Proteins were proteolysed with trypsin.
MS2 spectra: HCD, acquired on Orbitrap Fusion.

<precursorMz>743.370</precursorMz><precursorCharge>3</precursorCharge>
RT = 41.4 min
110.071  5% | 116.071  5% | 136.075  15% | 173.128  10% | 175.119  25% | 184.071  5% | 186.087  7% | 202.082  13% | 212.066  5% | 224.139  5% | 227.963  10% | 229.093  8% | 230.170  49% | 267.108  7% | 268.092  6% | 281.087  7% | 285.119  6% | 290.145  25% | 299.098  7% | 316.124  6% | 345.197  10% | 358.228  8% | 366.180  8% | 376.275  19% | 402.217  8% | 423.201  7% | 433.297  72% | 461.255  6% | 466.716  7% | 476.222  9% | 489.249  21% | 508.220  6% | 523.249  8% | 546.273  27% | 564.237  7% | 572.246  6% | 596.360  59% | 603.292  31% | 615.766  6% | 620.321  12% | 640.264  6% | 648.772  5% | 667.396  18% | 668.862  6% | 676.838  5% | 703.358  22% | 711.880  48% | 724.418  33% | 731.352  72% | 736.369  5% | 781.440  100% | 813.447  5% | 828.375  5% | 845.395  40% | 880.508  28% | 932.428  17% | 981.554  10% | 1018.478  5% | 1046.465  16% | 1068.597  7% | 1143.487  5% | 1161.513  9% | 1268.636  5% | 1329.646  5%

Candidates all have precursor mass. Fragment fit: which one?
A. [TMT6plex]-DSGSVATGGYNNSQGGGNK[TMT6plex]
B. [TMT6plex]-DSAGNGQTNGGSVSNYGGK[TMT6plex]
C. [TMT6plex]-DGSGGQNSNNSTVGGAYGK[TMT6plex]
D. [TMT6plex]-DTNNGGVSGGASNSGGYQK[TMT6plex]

C. Looking at matched b and y ions, we get 3 for A, 5 for B, 18 for C and 6 for D.

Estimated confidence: almost certain
Fragment annotation: y1 at 376.275, y2 at 433.297, y3 at 596.360, y4 at 667.396, y5 at 724.418, y6 at 781.440, y7 at 880.508, y8 at 981.554, y9 at 1068.597, b1 at 345.197, b2 at 402.217, b3 at 489.249, b4 at 546.273, b5 at 603.292, b6 at 731.352, b7 at 845.395, b8 at 932.428, b9 at 1046.465, b7-NH3 at 828.375, b10-NH3 at 1143.487, a3 at 461.255, a6 at 703.358, a9 at 1018.478, internal NS-H2O at 184.071, internal GQ at 186.087, internal NS at 202.082, internal NN at 229.093, internal NSN at 316.124, immonium Y at 136.075, intact tag at 230.170